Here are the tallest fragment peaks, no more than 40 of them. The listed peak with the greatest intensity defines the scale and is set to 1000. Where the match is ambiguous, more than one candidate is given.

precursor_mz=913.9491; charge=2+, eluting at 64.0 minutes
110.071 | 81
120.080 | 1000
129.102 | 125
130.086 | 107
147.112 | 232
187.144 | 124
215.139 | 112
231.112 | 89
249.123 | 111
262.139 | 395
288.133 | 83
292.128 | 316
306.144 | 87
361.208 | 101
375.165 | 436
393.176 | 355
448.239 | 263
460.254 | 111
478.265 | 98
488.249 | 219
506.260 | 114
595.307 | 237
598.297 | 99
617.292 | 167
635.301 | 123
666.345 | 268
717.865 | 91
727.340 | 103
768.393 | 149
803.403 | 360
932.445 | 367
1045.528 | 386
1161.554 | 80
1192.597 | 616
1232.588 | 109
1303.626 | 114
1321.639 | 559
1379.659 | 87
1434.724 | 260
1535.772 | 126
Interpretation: SGFTLEFLEHAFSVDK
Confidence: 99%
Modifications: none | Elemental formula: C85H123N19O26 | Precursor error: -2.7 ppm | Share of listed intensity explained: 96% | Bond coverage: 13 of 15 | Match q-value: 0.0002 | Source protein: Glycinin G1 (GY1, P04776) | Species: Glycine max | Measured neutral mass: 1825.884 Da | Order not shown by the fragments: S1-F3
Marked peaks: F immonium (120.080) | y10+ (1192.597) | y11+ (1321.639) | b4-H2O+ (375.165) | y2+ (262.139) | y9+ (1045.528) | y8+ (932.445) | y7+ (803.403) | b4+ (393.176) | b3+ (292.128) | y6+ (666.345) | y4+ (448.239) | y12+ (1434.724) | y5+ (595.307) | y1+ (147.112) | b5-H2O+ (488.249) | b6-H2O+ (617.292) | y13++ (768.393) | y13+ (1535.772) | y1-H2O+ (129.102) | internal TL-CO (187.144) | b6+ (635.301) | b5+ (506.260) | y11-H2O+ (1303.626) | internal TL (215.139) | internal FT (249.123) | b11+ (1232.588) | y1-NH3+ (130.086) | y3+ (361.208) | a5+ (478.265) | y12++ (717.865) | internal FT-H2O (231.112) | b12+ (1379.659) | internal GFT (306.144) | internal GFT-H2O (288.133) | H immonium (110.071) | b10+ (1161.554)

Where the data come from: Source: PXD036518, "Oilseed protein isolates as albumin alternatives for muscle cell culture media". The sample: organism: Glycine max; material: soybean protein isolate; extract: alkaline extraction, acid precipitation, soluble at pH 7.2, ultrafiltration 3 kDa. Digested with trypsin. Measured on Orbitrap Exploris 480 (HCD).